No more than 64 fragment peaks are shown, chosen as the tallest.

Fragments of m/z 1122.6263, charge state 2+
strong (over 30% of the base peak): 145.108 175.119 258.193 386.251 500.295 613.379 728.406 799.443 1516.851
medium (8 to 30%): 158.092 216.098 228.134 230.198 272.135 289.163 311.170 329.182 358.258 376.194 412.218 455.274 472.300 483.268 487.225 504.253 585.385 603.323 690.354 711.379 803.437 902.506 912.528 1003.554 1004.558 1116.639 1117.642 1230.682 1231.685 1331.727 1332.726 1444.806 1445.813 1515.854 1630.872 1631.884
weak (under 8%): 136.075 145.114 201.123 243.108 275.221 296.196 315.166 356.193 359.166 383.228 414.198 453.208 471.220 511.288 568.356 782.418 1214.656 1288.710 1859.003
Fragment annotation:
- y1, 175.12
- y2, 289.16
- y3, 376.19
- y4, 504.25
- y5, 603.32
- y6, 690.35
- y7, 803.44
- y8, 902.51
- y9, 1003.55
- y10, 1116.64
- y11, 1230.68
- y12, 1331.73
- y13, 1444.81
- y14, 1515.85
- y15, 1630.87
- b1, 258.19
- b2, 386.25
- b3, 500.30
- b4, 613.38
- b5, 728.41
- b6, 799.44
- b7, 912.53
- y1-NH3, 158.09
- y2-NH3, 272.14
- y3-NH3, 359.17
- y4-NH3, 487.23
- b3-NH3, 483.27
- b5-NH3, 711.38
- b6-NH3, 782.42
- a1, 230.20
- a2, 358.26
- a3, 472.30
- a4, 585.39
- internal TV, 201.12
- internal TN, 216.10
- internal NL, 228.13
- internal QN, 243.11
- internal LTN-H2O, 311.17
- internal SVQ, 315.17
- internal LTN, 329.18
- internal QNL, 356.19
- internal NLDA, 414.20
- internal QNLD, 471.22
- tag ion, 145.11
- y9 13C, 1004.56
- y10 13C, 1117.64
- y11 13C, 1231.69
- y12 13C, 1332.73
- y13 13C, 1445.81
- y14 13C, 1516.85
- y15 13C, 1631.88
Proposed peptide: (itraq4)-LQNLDALTNLTVLSVQSNR as its M+1 isotope (confidence 0.90)
Modifications: an iTRAQ 4-plex tag on the N-terminus
Molecular formula: C93[13C]3H167N28[15N]O32
Theoretical neutral mass: 2242.2403 Da
Share of listed intensity explained: 92%
Bond coverage: 18 of 18
Protein match: Protein phosphatase 1 regulatory subunit 7 (Ppp1r7, Q3UM45)
Position in protein: 224-242

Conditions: Species sampled: Mus musculus. The sample: material: sperm; itraq mix: Cmtm4 knockout and wild type. The proteins were cleaved with trypsin. The mass spectrometer was Q Exactive.